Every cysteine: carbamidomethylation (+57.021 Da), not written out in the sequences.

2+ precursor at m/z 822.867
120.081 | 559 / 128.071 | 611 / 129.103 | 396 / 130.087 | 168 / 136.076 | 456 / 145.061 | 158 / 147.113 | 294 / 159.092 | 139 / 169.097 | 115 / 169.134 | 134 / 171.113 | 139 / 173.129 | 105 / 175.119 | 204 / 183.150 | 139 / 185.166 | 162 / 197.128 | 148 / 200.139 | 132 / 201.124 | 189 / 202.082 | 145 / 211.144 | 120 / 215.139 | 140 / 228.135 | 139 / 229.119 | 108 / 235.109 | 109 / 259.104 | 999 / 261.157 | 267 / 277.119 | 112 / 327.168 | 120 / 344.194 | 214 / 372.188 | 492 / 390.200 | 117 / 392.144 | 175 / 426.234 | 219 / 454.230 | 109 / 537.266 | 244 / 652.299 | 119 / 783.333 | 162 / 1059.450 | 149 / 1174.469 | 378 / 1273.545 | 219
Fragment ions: 120.081 F immonium; 129.103 y1-H2O; 130.087 y1-NH3; 145.061 b2; 147.113 y1; 200.139 NL-CO internal; 228.135 NL internal; 259.104 b3; 261.157 y2; 277.119 FE internal; 344.194 a4; 372.188 b4; 390.200 y3; 392.144 DFE internal; 454.230 b5-NH3; 537.266 y4; 652.299 y5; 783.333 y6; 1059.450 y8; 1174.469 y9; 1273.545 y10
Candidate peptides: {"SGNLVDFEMDFENK": "99%"}
Modifications: none; Theoretical neutral mass: 1643.7137 Da; Intensity explained: 62%; Bond coverage: 11 of 13; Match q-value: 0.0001; Protein match: Uncharacterized protein F44E2.9 (F44E2.9, Q9GQ63); Residues: 80-93; Species: Caenorhabditis elegans

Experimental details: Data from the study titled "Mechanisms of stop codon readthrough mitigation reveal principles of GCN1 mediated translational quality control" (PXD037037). Organisms in this study: Caenorhabditis elegans and Homo sapiens. Proteins were cut into peptides with trypsin. Instrument: Q Exactive HF, HCD.